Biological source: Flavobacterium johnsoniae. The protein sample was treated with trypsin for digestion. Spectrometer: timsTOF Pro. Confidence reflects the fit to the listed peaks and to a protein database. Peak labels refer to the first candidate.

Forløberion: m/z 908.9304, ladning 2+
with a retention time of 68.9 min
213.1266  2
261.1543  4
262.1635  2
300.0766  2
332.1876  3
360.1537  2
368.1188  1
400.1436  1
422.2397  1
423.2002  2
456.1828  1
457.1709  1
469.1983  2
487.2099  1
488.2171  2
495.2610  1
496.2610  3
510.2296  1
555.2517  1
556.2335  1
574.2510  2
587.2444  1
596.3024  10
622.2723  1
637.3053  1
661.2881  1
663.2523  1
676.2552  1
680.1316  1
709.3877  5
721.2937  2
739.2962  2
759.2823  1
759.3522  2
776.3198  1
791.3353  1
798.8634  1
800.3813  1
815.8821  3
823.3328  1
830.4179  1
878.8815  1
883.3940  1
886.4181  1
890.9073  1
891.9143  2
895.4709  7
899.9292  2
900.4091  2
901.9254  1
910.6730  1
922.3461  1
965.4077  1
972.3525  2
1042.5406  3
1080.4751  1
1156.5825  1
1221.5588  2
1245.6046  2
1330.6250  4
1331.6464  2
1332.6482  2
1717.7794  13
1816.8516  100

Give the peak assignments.
1816.8516,precursor
1717.7794,y17
596.3024,y6
895.4709,y8
709.3877,y7
1330.6250,y12
261.1543,y3
1042.5406,y9
815.8821,y16++
332.1876,y4
360.1537,int. ASSN
574.2510,b7
469.1983,b6-H2O
1221.5588,b12
900.4091,precursor-NH3++
899.9292,precursor-H2O++
487.2099,b6
1156.5825,y10
556.2335,b7-H2O
495.2610,y5
661.2881,b8

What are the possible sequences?
* VSN[Deamidated]GGASSNFWLTYAGGK	strong

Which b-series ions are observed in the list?
b6, b7, b8 and b12.